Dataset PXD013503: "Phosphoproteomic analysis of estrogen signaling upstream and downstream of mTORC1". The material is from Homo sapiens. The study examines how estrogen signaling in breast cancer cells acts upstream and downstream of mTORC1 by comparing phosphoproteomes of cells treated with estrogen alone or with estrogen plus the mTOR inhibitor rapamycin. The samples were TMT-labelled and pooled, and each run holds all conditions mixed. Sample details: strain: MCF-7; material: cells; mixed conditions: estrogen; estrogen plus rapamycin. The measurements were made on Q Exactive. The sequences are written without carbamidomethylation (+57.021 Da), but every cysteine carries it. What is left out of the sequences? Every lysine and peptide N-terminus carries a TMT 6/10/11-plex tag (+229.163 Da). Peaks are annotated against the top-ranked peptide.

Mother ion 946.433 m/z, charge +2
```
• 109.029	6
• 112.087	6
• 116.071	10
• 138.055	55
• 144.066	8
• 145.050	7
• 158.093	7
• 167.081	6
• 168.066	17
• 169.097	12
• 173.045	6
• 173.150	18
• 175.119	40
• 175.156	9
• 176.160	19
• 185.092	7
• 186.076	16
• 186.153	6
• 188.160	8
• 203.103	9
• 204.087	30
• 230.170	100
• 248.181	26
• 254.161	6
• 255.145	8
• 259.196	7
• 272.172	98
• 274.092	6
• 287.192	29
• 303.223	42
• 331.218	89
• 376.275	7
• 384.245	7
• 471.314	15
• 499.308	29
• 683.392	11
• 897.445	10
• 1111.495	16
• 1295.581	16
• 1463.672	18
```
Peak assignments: -
Candidate: not identified